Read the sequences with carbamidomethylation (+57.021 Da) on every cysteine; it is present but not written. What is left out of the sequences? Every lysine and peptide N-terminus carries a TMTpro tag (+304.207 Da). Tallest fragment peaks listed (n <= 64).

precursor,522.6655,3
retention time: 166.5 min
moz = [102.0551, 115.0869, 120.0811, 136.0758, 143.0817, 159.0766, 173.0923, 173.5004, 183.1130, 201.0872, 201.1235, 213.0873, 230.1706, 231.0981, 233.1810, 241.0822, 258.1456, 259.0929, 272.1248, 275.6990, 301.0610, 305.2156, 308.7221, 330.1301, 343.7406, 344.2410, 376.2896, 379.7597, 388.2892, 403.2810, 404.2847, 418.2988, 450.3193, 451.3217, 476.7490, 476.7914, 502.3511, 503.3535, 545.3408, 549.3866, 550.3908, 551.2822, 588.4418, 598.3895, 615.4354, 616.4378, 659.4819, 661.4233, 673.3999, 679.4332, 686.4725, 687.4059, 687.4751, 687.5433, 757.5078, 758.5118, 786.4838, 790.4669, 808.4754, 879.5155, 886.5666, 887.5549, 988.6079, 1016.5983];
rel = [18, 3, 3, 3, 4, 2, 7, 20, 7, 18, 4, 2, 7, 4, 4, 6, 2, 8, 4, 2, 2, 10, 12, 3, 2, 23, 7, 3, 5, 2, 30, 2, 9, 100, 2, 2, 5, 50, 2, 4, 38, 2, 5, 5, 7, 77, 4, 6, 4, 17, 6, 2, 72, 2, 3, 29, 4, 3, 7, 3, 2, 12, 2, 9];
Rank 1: VVLAAEEVK (prob. 99%)
Precursor error: +3.9 ppm | Backbone bonds with an ion: 8 of 8 | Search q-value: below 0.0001 | Protein: Transport and Golgi organization protein 1 homolog (Mia3, Q8BI84)
Ions assigned: y1 451.32, b3 616.44, b4 687.48, b2 503.35, y2 550.39, b1 404.28, b5 758.51, immonium E 102.06, internal AE 201.09, y3 679.43, b6 887.55, intact tag 305.22, b7 1016.60, internal EE 259.09, internal AE-CO 173.09, y4 808.48, a1 376.29, internal EE-H2O 241.08, y3-H2O 661.42, a3 588.44, internal AA 143.08, internal AAE 272.12, a4 659.48, internal EE-CO 231.10, internal AEE 330.13, internal AA-CO 115.09, y4-H2O 790.47, y5 879.52, y2(2+) 275.70, a7 988.61

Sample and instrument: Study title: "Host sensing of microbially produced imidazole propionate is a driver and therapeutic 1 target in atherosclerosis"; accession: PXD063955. Sample: Mus musculus. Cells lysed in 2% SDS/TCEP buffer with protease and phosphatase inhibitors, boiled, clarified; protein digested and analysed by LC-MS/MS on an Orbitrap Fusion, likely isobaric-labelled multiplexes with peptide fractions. Protease for the digest: trypsin. Instrument: Orbitrap Fusion (fragmentation by HCD).